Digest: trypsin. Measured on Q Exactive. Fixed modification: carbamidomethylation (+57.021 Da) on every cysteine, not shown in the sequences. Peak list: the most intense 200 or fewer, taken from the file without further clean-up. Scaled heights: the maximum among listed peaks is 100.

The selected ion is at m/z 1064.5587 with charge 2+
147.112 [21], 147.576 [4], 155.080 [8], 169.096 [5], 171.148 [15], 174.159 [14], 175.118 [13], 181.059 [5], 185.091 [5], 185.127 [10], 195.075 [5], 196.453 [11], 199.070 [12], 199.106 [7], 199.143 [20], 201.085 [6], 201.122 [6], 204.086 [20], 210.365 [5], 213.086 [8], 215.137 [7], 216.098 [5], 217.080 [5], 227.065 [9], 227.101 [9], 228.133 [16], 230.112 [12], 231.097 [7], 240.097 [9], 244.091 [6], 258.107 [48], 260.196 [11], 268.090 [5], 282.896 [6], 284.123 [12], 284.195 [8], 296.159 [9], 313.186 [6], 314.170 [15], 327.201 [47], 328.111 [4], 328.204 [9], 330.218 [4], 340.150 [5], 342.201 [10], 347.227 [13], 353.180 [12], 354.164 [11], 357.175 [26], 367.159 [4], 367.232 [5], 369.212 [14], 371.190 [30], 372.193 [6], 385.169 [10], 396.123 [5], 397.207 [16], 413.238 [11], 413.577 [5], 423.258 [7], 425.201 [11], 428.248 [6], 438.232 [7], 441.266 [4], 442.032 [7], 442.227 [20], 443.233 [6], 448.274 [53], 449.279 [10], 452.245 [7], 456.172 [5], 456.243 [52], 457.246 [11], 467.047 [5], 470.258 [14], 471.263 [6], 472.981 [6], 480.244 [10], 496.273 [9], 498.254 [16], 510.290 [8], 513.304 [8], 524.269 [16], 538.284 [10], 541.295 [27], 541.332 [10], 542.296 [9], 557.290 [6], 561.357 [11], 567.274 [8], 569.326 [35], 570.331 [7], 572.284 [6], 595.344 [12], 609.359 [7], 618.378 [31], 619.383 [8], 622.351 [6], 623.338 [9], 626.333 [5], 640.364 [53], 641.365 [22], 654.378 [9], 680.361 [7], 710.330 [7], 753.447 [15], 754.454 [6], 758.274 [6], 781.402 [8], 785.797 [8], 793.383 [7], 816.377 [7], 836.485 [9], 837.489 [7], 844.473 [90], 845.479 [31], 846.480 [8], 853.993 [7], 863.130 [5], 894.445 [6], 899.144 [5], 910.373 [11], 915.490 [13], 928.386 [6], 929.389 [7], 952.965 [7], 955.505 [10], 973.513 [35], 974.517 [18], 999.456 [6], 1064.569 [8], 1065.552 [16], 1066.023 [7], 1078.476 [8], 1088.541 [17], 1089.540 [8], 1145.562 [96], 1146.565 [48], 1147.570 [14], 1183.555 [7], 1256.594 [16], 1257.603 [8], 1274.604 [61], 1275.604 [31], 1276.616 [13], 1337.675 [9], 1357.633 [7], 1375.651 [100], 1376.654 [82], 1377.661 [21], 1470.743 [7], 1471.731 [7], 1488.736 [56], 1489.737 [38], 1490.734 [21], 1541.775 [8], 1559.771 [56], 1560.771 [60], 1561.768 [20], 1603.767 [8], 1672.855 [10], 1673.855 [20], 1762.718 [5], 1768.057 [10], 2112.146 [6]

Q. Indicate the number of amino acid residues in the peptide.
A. 20 residues in total.

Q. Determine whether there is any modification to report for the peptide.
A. No modification to report.

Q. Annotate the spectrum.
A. y1 (147.112), y2 (260.196), y3 (347.227), y4 (448.274), y5 (561.357), y6 (618.378), y8 (844.473), y9 (973.513), y10 (1088.541), y11 (1145.562), y12 (1274.604), y13 (1375.651), y14 (1488.736), y15 (1559.771), y16 (1672.855), b2 (199.143), b3 (327.201), b4 (456.243), b5 (569.326), b6 (640.364), b7 (753.447), y9-H2O (955.505), y12-H2O (1256.594), y13-H2O (1357.633), b4-H2O (438.232), b6-H2O (622.351), b6-NH3 (623.338), b8-H2O (836.485), a2 (171.148), a4 (428.248), a5 (541.332), LA internal (185.127), EP-CO internal (199.106), SI internal (201.122), TE-H2O internal (213.086), LT internal (215.137), EP internal (227.101), VQ internal (228.133), QE-CO internal (230.112), TE internal (231.097), QE-H2O internal (240.097), QE internal (258.107), PEG internal (284.123), ELA-H2O internal (296.159), ELA internal (314.170), QEL-H2O internal (353.180), VQE internal (357.175), QEL internal (371.190), PEGI internal (397.207), QELA internal (442.227), VQEL internal (470.258), PEGIT internal (498.254), b3 13C (328.204), QEL internal 13C (372.193), QELA internal 13C (443.233), y4 13C (449.279), b4 13C (457.246), VQEL internal 13C (471.263), b5 13C (570.331), y6 13C (619.383), b6 13C (641.365), b7 13C (754.454), b8-H2O 13C (837.489), y8 13C (845.479), y8 13C2 (846.480), y9 13C (974.517), y10 13C (1089.540), y11 13C (1146.565), y11 13C2 (1147.570), y12-H2O 13C (1257.603), y12 13C (1275.604), y12 13C2 (1276.616), y13 13C (1376.654), y13 13C2 (1377.661), y14 13C (1489.737), y14 13C2 (1490.734), y15 13C (1560.771), y15 13C2 (1561.768)

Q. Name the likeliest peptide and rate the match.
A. VVQELALTEGDEPEGITSIK
P(correct): 0.99

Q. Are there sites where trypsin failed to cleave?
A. The peptide contains none.